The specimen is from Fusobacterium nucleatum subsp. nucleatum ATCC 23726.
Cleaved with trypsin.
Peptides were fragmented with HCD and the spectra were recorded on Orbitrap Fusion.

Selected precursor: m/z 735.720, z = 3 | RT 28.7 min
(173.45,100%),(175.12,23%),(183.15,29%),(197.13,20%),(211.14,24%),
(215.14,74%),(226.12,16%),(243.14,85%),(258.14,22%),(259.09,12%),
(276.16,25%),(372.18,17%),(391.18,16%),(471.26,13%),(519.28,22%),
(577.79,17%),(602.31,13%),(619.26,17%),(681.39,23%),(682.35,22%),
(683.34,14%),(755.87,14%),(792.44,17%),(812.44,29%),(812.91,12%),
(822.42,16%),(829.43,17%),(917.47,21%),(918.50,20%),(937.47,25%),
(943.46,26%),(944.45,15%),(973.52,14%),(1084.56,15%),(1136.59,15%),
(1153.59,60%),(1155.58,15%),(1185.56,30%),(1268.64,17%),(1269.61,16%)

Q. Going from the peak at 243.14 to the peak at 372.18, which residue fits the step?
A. The distance between the peaks is 129.04, which fits the residue mass of glutamate (E), 129.04.

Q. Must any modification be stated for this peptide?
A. Nope.

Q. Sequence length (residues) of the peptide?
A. It has 18 residues.

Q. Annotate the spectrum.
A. 276.16 y2 +EK; 391.18 y3 +D; 519.28 y4 +K; 682.35 y5 +Y; 829.43 y6 +F; 943.46 y7 +N; 1153.59 y9 +PL; 1268.64 y10 +D; 755.87 y12(2+) +NK; 917.47 y15(2+) +PIL; 243.14 b2 +IE; 372.18 b3 +E; 258.14 y2-H2O; 973.52 y16-NH3(2+); 215.14 a2; 183.15 internal PI-CO; 211.14 internal PI; 259.09 internal EE; 471.26 internal LNKD

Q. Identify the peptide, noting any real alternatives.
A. IEEPILNKDPLNFYKDEK
Confidence: 0.99
Alternative assignments: none close

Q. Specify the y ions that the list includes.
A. y2, y3, y4, y5, y6, y7, y9, y10, y12 and y15.